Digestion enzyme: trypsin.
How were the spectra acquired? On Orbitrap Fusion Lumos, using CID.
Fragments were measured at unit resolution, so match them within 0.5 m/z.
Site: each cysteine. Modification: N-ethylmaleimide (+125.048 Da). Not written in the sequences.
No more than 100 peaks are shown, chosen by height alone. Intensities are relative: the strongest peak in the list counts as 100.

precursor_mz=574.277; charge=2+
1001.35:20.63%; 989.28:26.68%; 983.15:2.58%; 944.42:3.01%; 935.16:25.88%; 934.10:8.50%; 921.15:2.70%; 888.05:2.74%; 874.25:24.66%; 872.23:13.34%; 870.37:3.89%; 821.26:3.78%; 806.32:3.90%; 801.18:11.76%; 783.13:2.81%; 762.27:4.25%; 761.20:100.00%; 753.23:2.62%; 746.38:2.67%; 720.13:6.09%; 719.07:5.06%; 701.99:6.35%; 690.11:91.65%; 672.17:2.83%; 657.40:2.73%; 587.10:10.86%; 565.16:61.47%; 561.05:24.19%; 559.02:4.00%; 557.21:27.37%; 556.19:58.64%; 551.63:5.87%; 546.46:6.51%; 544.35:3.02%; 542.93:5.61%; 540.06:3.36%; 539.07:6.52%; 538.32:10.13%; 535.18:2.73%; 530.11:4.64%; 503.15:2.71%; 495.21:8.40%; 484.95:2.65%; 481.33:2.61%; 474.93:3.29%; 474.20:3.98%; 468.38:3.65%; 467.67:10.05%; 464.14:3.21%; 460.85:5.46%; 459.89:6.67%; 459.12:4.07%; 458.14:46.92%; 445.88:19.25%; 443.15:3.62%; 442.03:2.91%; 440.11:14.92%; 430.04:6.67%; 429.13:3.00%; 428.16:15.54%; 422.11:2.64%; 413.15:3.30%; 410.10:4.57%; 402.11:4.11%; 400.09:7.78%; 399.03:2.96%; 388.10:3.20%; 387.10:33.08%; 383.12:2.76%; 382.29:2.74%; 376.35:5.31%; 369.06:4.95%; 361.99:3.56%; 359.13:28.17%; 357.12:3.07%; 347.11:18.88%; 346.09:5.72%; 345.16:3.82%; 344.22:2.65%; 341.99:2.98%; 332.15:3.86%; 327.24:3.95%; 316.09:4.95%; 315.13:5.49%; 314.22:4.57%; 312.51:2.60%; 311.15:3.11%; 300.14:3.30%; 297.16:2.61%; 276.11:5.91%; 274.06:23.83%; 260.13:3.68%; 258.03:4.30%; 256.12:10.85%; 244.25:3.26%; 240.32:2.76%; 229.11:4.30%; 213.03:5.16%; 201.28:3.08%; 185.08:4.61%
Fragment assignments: {"276.11": "y_2 +EK", "347.11": "y_3 +A", "445.88": "y_4 +V", "561.05": "y_5 +D", "690.11": "y_6 +E", "761.20": "y_7 +A", "874.25": "y_8 +L", "989.28": "y_9 +D", "495.21": "y_9²⁺", "274.06": "b_3 +ASD", "387.10": "b_4 +L", "458.14": "b_5 +A", "587.10": "b_6 +E", "701.99": "b_7 +D", "801.18": "b_8 +V", "872.23": "b_9 +A", "1001.35": "b_10 +E", "258.03": "y_2-H2O", "428.16": "y_4-H2O", "672.17": "y_6-H2O", "256.12": "b_3-H2O", "369.06": "b_4-H2O", "440.11": "b_5-H2O", "783.13": "b_8-H2O", "359.13": "a_4", "565.16": "precursor-H2O²⁺", "388.10": "b_4 13C", "459.12": "b_5 13C", "762.27": "y_7 13C"}
Candidate peptides:
- ASDLAEDVAEK [99%]
Monoisotopic mass: 1146.5404 Da | Cleavages seen: 9 of 10 | Neutral mass: 1146.539 Da